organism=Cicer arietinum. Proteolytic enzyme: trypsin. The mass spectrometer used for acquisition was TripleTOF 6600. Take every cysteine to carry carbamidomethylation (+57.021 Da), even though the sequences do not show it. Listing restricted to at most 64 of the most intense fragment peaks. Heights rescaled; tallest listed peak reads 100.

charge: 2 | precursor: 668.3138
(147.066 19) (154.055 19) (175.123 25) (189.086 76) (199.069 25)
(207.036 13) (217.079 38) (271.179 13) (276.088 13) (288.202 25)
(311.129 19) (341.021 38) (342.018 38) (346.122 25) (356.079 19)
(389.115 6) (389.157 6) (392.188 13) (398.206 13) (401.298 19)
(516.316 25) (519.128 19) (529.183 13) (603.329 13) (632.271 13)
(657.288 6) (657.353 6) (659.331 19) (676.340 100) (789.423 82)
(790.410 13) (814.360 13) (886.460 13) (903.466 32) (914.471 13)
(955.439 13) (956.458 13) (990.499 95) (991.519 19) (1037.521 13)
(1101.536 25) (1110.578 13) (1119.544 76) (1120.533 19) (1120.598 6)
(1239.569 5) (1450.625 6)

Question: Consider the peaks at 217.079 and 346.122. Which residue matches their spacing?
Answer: The observed gap, 129.043, agrees with the residue mass of glutamate (E), 129.043.

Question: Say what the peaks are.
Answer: 288.202 is y2 +LR; 516.316 is y4 +DL; 676.340 is y5 +C; 789.423 is y6 +L; 903.466 is y7 +N; 990.499 is y8 +S; 1119.544 is y9 +E; 217.079 is b2 +SE; 346.122 is b3 +E; 1101.536 is y9-18; 199.069 is b2-18; 529.183 is b5-18; 189.086 is a2

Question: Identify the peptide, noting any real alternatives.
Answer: SEESNLCDLLR
Probability correct: 99%

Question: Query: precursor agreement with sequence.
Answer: The error is -0.4 ppm, given a calculated m/z of 668.3141.

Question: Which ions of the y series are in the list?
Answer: y2, y4, y5, y6, y7, y8 and y9.

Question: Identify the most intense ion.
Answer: The ion at m/z 676.340 is y5, corresponding to the last 5 residues (CDLLR), charge 1+.

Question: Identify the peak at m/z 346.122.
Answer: The signal at m/z 346.122 corresponds to b3, namely the first 3 residues (SEE), charge 1+.